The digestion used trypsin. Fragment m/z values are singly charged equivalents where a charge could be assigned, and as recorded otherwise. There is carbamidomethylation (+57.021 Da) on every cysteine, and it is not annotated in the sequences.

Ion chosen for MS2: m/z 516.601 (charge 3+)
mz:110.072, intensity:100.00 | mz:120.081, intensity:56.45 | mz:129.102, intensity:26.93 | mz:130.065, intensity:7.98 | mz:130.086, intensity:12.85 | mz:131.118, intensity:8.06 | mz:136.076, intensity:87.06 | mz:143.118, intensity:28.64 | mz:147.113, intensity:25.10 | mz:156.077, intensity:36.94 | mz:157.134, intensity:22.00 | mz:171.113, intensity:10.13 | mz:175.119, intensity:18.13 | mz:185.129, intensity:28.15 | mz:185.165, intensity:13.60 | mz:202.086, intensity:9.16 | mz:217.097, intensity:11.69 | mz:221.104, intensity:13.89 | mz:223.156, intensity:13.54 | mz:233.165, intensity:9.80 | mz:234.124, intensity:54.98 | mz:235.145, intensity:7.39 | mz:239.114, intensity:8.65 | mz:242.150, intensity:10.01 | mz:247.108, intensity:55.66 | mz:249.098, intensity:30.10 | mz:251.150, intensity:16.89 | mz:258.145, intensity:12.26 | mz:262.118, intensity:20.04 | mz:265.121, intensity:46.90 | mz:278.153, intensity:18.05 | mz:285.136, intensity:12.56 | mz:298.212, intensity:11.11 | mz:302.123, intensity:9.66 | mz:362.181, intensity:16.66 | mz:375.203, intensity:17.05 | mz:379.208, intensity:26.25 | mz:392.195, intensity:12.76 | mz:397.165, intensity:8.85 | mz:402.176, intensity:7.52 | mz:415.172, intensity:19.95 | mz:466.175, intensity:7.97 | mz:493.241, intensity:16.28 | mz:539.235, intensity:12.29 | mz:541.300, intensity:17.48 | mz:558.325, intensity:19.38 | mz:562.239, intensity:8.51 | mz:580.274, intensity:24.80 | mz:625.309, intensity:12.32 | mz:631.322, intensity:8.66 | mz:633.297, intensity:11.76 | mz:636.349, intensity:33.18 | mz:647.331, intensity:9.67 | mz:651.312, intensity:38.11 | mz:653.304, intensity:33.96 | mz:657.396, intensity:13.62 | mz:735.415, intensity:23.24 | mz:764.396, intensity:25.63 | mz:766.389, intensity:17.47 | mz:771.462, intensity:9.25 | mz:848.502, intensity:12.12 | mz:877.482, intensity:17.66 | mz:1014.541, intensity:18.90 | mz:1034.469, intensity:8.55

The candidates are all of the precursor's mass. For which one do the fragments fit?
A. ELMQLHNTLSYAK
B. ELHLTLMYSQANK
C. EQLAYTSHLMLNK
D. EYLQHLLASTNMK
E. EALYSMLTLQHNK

D
b and y ions matched in the spectrum: 1 for A, 1 for B, 1 for C, 9 for D and 1 for E.

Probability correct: 99%
Ions assigned:
- 110.072: imm. H
- 136.076: imm. Y
- 265.121: a2
- 651.312: y6
- 653.304: b5-H2O
- 129.102: y1-H2O
- 379.208: internal-LQH
- 764.396: y7
- 147.113: y1
- 580.274: y5
- 1014.541: y9
- 278.153: y2
- 877.482: y8
- 766.389: b6-H2O
- 493.241: y4
- 130.086: y1-NH3
- 392.195: y3
- 633.297: y6-H2O
- 298.212: internal-LLA